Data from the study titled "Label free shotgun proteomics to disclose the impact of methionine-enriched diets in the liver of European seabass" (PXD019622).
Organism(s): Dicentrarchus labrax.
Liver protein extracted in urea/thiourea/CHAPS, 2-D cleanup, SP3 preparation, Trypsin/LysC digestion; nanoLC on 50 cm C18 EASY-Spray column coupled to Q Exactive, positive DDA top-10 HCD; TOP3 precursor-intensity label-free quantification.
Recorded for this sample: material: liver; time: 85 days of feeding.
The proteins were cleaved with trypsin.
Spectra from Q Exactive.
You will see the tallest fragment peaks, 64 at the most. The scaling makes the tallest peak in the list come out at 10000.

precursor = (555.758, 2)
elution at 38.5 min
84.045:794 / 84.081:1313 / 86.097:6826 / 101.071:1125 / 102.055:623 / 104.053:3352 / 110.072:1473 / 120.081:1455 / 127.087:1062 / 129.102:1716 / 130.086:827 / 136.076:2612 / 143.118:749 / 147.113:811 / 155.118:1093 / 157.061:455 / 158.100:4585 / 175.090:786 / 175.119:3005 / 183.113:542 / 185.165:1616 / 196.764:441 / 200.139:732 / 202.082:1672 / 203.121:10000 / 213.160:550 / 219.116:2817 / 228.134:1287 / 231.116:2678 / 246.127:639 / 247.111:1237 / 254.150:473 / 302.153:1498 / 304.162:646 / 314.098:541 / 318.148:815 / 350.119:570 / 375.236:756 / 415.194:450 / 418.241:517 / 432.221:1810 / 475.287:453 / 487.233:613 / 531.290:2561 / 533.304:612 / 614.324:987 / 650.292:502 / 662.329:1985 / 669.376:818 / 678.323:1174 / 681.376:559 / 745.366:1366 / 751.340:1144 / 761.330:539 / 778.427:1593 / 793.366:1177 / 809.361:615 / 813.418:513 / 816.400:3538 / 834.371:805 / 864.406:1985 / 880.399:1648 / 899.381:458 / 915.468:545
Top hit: M[Oxidation]VAMMVQER
Confidence in the match: 45%
Next best: MVAM[Oxidation]MVQER [40%]; MVAMM[Oxidation]VQER [15%]
The fragments leave the site open.
Species: Dicentrarchus labrax
Fragment annotation (top candidate): immonium E-18 = 84.045, immonium Q = 101.071, immonium E = 102.055, immonium M = 104.053, y_1 = 175.119, b_2-64 = 183.113, a_2 = 219.116, b_2 = 247.111, b_3-64 = 254.150, int VAM = 302.153, y_2 = 304.162, b_3 = 318.148, y_3-17 = 415.194, y_3 = 432.221, y_4 = 531.290, y_5 = 662.329, y_6 = 793.366, y_7 = 864.406